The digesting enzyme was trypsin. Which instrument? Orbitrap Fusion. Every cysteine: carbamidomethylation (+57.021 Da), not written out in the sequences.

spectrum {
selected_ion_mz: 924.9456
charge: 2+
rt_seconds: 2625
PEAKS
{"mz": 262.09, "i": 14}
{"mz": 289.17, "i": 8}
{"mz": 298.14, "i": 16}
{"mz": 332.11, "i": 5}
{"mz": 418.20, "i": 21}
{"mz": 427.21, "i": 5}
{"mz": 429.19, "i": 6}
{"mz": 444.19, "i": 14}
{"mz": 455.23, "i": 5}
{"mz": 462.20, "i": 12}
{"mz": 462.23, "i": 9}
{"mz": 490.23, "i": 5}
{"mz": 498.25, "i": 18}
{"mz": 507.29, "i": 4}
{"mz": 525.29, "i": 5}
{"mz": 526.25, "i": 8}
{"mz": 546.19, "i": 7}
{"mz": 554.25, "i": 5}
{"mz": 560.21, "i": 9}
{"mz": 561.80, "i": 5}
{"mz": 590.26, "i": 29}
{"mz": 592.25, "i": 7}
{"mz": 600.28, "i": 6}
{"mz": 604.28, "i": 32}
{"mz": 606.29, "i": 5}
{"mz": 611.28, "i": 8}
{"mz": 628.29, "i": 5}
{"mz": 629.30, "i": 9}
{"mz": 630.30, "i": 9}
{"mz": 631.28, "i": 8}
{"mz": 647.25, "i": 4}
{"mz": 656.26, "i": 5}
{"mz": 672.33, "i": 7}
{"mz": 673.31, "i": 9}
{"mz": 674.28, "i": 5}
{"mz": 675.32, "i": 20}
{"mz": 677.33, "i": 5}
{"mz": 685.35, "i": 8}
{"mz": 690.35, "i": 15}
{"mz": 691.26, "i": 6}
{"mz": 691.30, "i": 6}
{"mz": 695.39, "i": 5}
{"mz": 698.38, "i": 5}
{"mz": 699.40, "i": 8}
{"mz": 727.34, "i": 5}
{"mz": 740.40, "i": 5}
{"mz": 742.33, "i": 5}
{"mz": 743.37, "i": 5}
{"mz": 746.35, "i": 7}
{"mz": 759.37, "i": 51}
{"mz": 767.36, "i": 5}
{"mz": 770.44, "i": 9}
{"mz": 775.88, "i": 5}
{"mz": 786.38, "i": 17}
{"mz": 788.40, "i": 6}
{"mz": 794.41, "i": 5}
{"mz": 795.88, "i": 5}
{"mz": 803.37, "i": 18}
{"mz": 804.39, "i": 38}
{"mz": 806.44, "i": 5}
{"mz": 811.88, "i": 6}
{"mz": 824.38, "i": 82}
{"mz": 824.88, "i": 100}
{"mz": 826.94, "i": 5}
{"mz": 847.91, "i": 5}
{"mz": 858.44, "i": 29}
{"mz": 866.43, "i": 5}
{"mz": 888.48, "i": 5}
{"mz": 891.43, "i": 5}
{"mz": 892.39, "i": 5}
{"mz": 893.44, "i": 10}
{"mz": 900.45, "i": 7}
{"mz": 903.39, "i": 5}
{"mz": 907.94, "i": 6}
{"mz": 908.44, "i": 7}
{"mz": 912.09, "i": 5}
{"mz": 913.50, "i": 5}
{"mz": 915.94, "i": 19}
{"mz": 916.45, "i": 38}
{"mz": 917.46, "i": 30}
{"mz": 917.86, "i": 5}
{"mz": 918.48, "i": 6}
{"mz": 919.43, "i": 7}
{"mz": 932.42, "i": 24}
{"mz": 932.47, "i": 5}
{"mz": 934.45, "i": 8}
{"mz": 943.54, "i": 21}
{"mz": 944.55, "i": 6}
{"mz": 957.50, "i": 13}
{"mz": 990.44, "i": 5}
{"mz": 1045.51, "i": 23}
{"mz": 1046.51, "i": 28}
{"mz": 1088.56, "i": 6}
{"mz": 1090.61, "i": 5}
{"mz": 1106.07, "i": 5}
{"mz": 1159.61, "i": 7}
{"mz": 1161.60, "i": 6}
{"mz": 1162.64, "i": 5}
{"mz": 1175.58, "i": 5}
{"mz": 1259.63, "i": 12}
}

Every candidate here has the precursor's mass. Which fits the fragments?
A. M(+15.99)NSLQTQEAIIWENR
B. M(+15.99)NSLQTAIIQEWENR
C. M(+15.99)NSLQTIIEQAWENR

The answer is C, M(+15.99)NSLQTIIEQAWENR. Ion types: b and y; matched: 9 for A, 9 for B and 16 for C.

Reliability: high, 99%
Ions assigned: y2+ = 289.17, y3+ = 418.20, y4+ = 604.28, y5+ = 675.32, y6+ = 803.37, y7+ = 932.42, y8+ = 1045.51, y10+ = 1259.63, y13++ = 794.41, b2+ = 262.09, b4+ = 462.20, b5+ = 590.26, b6+ = 691.30, b7+ = 804.39, b8+ = 917.46, b9+ = 1046.51, y11-H2O++ = 685.35, b4-H2O+ = 444.19, b6-H2O+ = 673.31, b6-NH3+ = 674.28, b7-H2O+ = 786.38, b8-NH3+ = 900.45, precursor-H2O++ = 915.94, precursor-NH3++ = 916.45
Likely interfering peptide: SLPEAMMMVVPEAWEK (2+), giving b4+ = 427.21, b5+ = 498.25, b6+ = 629.30, y6+ = 759.37, y7+ = 858.44, y8+ = 957.50, b9+ = 990.44